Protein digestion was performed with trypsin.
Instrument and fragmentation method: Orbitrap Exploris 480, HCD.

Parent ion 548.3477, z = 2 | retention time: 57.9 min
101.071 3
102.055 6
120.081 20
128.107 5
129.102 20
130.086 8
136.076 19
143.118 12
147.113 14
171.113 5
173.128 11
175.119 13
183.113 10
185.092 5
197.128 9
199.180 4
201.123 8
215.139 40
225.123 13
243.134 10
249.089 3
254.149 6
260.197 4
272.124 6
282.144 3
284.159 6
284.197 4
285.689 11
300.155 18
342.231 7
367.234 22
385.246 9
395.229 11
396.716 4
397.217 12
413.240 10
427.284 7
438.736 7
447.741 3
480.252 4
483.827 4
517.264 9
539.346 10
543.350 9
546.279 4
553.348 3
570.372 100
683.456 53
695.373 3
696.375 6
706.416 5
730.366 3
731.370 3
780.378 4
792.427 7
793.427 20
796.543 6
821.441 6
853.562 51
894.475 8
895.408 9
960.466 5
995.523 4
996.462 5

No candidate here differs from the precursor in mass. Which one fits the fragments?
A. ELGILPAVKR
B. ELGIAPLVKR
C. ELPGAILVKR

A: ELGILPAVKR. Series b and y, matched ions: 12 for A, 10 for B and 5 for C.

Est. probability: 99%
Peak labels:
y5	570.372
y6	683.456
y8	853.562
a2	215.139
b3	300.155
y1	175.119
b2-H2O	225.123
int LG-CO	143.118
b4-H2O	395.229
y5^2	285.689
b2	243.134
b4	413.240
prec-H2O^2	539.346
a4	385.246
y8^2	427.284
y6^2	342.231
y7	796.543
a1	102.055
int LG	171.113
int LGI	284.197
y9^2	483.827
b3-H2O	282.144
y5-NH3	553.348